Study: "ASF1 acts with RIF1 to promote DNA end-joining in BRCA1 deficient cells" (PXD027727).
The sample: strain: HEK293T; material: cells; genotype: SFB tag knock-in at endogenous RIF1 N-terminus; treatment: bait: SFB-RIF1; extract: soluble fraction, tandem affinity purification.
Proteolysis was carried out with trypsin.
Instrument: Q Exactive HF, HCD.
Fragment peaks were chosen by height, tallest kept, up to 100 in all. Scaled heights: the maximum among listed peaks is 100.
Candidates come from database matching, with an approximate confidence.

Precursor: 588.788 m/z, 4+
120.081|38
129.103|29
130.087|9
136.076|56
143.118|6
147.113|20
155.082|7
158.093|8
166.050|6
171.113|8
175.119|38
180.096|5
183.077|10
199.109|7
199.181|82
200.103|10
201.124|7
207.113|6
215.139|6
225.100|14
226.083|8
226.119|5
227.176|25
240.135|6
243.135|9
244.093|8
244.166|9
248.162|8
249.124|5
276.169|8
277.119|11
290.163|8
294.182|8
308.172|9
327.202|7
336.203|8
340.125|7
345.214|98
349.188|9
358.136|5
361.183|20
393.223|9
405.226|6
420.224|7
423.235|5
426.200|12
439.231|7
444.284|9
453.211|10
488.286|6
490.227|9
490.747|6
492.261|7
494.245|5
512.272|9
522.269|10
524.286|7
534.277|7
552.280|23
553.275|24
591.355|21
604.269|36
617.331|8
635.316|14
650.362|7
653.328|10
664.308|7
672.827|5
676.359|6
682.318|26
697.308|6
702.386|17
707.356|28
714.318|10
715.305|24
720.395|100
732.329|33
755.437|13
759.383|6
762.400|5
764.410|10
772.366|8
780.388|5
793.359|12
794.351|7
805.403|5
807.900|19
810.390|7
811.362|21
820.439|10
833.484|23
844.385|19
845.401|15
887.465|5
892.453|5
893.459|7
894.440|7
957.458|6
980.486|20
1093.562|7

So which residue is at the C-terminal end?
That is arginine (R).

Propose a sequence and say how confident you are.
HSDLVTKEASFEYLQNEGER, 0.90

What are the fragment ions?
mz,ion
136.076,Y immonium
120.081,F immonium
175.119,y1
604.269,y5
732.329,y6
715.305,y6-NH3
552.280,b5
361.183,y3
635.316,b6-H2O
225.100,b2
714.318,y6-H2O
453.211,b4
653.328,b6
490.227,y4
158.093,y1-NH3
340.125,b3
524.286,a5
664.308,b12-NH3++
672.827,b12++
892.453,b8-H2O

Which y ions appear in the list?
y1, y3, y4, y5 and y6.